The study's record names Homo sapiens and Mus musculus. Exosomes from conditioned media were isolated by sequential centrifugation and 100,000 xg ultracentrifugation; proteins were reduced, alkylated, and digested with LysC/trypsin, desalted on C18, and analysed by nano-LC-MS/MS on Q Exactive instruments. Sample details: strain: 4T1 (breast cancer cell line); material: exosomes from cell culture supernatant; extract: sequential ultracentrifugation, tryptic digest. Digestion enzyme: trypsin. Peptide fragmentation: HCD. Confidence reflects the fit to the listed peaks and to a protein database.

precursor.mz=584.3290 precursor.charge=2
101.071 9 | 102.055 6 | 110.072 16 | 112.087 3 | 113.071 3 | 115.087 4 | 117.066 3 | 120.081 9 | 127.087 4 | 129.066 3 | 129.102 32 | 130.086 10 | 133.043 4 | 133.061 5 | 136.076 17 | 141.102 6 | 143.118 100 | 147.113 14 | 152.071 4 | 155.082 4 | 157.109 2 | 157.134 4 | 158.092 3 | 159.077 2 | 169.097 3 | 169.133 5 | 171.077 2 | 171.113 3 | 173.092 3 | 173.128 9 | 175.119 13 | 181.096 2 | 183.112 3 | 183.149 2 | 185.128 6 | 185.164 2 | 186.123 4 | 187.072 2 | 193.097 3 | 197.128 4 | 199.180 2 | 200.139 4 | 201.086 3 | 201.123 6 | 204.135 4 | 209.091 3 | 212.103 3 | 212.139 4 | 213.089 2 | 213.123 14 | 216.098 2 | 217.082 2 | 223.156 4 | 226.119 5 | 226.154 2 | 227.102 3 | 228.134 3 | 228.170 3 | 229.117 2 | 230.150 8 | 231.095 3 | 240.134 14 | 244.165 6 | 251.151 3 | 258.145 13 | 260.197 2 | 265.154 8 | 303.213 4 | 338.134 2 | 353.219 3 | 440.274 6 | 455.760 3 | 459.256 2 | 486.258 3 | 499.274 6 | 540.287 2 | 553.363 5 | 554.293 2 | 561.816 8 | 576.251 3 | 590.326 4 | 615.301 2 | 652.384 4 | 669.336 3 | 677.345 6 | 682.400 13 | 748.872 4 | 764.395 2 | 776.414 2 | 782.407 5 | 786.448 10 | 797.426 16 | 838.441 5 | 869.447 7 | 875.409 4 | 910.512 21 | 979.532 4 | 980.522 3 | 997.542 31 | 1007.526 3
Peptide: [+57.0215]-LSLDELHRK (0.85); alternatively other (0.15)
Theoretical neutral mass: 1166.6408 Da; Precursor mass error: +2.3 ppm; Residues the ladder does not order: none
Marked peaks:
147.113  y_1
303.213  y_2
440.274  y_3
553.363  y_4
682.400  y_5
797.426  y_6
910.512  y_7
455.760  y_7++
997.542  y_8
499.274  y_8++
171.113  b_1
258.145  b_2
486.258  b_4
615.301  b_5
129.102  y_1-H2O
130.086  y_1-NH3
979.532  y_8-H2O
980.522  y_8-NH3
240.134  b_2-H2O
353.219  b_3-H2O
143.118  a_1
230.150  a_2
173.128  int. SL-CO
183.112  int. SL-H2O
201.123  int. SL
223.156  int. LH-CO
229.117  int. LD
251.151  int. LH
102.055  E immonium
110.072  H immonium
112.087  R-NH3 immonium